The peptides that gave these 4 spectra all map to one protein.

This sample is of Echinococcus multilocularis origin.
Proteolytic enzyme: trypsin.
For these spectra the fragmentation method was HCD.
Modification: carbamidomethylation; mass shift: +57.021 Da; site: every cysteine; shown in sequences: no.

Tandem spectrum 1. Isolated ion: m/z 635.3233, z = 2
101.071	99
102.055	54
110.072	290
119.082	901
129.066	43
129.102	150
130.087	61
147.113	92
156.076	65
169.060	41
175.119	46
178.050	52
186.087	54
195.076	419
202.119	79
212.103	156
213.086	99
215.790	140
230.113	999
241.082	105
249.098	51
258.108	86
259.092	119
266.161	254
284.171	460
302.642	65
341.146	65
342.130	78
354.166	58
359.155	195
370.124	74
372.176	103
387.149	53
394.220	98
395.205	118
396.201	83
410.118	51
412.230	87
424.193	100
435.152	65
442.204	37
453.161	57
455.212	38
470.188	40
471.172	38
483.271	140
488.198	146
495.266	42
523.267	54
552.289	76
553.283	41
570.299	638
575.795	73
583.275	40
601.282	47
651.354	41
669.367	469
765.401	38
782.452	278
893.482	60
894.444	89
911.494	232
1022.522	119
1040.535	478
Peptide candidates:
#1 TQEELVSAQHK 0.99
Labelled peaks: 230.113 (b2) | 570.299 (y5) | 1040.535 (y9) | 669.367 (y6) | 284.171 (y2) | 110.072 (imm. H) | 782.452 (y7) | 266.161 (y2-18) | 911.494 (y8) | 359.155 (b3) | 212.103 (b2-18) | 129.102 (y1-18) | 488.198 (b4) | 483.271 (y4) | 1022.522 (y9-18) | 259.092 (EE internal) | 395.205 (y3-17) | 241.082 (EE-18 internal) | 372.176 (EEL internal) | 424.193 (SAQH internal) | 101.071 (imm. Q) | 213.086 (b2-17) | 394.220 (y3-18) | 147.113 (y1) | 412.230 (y3) | 258.108 (QE internal) | 202.119 (a2) | 342.130 (b3-17) | 552.289 (y5-18) | 575.795 (y10-18^2) | 341.146 (b3-18) | 130.087 (y1-17) | 893.482 (y8-18) | 354.166 (EEL-18 internal) | 102.055 (imm. E) | 387.149 (QEE internal) | 601.282 (b5) | 651.354 (y6-18) | 470.188 (b4-18) | 583.275 (b5-18) | 471.172 (b4-17)

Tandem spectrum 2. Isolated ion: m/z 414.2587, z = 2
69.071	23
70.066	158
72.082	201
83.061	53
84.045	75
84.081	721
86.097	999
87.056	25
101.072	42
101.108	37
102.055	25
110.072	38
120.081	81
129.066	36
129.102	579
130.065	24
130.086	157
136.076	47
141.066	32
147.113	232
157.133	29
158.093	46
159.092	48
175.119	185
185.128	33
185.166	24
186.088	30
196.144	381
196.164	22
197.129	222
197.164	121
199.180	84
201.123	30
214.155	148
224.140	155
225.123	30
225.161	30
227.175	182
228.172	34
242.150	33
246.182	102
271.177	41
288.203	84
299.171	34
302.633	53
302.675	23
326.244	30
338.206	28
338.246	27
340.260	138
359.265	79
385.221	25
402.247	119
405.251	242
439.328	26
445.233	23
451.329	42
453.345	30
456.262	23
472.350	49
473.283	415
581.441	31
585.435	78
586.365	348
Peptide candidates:
#1 QLIANLR 0.99
Labelled peaks: 86.097 (imm. L/I) | 473.283 (y4) | 586.365 (y5) | 405.251 (parent-18^2) | 175.119 (y1) | 224.140 (b2-18) | 214.155 (a2) | 402.247 (y3) | 288.203 (y2) | 84.045 (imm. Q-17) | 158.093 (y1-17) | 101.072 (a1) | 271.177 (y2-17) | 299.171 (IAN internal) | 242.150 (b2) | 225.123 (b2-17) | 338.206 (b3-17) | 385.221 (y3-17) | 87.056 (imm. N)
Likely also present: KIIILVK [z=2] - 147.113 (y1) | 246.182 (y2) | 359.265 (y3) | 472.350 (y4) | 581.441 (b5) | 585.435 (y5)

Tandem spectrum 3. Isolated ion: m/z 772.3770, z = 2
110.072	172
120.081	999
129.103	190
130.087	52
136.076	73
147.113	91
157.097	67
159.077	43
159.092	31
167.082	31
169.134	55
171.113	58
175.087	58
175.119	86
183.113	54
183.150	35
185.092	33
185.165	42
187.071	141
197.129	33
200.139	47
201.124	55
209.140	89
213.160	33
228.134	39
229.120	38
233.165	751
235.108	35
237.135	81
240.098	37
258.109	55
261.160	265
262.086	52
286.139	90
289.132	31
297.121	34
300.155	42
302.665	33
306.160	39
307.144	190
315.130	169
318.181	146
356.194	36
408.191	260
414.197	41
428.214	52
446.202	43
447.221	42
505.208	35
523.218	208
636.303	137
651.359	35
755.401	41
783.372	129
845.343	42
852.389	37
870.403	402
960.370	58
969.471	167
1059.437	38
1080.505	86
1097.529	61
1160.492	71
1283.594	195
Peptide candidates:
#1 FLGEQVSFLDTCK 0.99
Labelled peaks: 120.081 (imm. F) | 233.165 (a2) | 870.403 (y7) | 261.160 (b2) | 408.191 (y3) | 523.218 (y4) | 1283.594 (y11) | 307.144 (y2) | 129.103 (y1-18) | 315.130 (GEQ internal) | 969.471 (y8) | 318.181 (b3) | 187.071 (GE internal) | 636.303 (y5) | 783.372 (y6) | 147.113 (y1) | 1080.505 (y9-17) | 1097.529 (y9) | 171.113 (LG internal) | 258.109 (EQ internal) | 201.124 (LD-28 internal) | 130.087 (y1-17) | 428.214 (LGEQ internal) | 262.086 (TC internal) | 200.139 (QV-28 internal) | 159.077 (GE-28 internal) | 300.155 (LGE internal) | 447.221 (b4) | 414.197 (GEQV internal) | 228.134 (QV internal) | 229.120 (LD internal) | 852.389 (y7-18) | 240.098 (EQ-18 internal) | 505.208 (y4-18) | 235.108 (SF internal) | 297.121 (GEQ-18 internal) | 289.132 (y2-18)
Likely also present: VGEVTVDMMYGGMR [z=2] - 157.097 (b2) | 175.119 (y1) | 286.139 (b3) | 306.160 (y2) | 845.343 (y7) | 960.370 (y8) | 1059.437 (y9) | 1160.492 (y10)

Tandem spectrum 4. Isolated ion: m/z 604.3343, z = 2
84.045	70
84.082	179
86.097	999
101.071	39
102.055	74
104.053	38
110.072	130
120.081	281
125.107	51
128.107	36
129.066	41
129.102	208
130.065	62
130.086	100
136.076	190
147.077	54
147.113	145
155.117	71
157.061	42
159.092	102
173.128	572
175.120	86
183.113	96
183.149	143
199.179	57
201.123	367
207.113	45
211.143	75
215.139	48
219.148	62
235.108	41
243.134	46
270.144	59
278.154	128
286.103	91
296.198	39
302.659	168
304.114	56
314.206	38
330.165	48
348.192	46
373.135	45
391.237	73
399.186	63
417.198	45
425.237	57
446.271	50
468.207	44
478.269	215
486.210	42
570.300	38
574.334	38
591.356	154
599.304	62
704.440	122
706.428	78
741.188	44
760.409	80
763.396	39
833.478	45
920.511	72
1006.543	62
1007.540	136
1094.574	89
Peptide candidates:
#1 LSSSEIISLMK 0.99
Labelled peaks: 86.097 (imm. L/I) | 173.128 (a2) | 201.123 (b2) | 478.269 (y4) | 129.102 (y1-18) | 84.082 (imm. K-17) | 591.356 (y5) | 147.113 (y1) | 1007.540 (y9) | 278.154 (y2) | 704.440 (y6) | 130.086 (y1-17) | 183.113 (b2-18) | 286.103 (SSE-18 internal) | 1094.574 (y10) | 102.055 (imm. E) | 391.237 (y3) | 920.511 (y8) | 84.045 (imm. E-18) | 599.304 (b6-18) | 270.144 (b3-18) | 304.114 (SSE internal) | 330.165 (SEI internal) | 215.139 (EI-28 internal) | 243.134 (EI internal) | 833.478 (y7) | 417.198 (SSEI internal) | 296.198 (IIS-18 internal) | 104.053 (imm. M) | 314.206 (IIS internal)

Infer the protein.
RhoGAP domain containing protein (A0A068Y5H5).

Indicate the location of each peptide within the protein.
TQEELVSAQHK (77-87), QLIANLR (95-101), FLGEQVSFLDTCK (179-191), LSSSEIISLMK (316-326).

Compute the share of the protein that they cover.
Covered: 42 of 666 residues = 6%.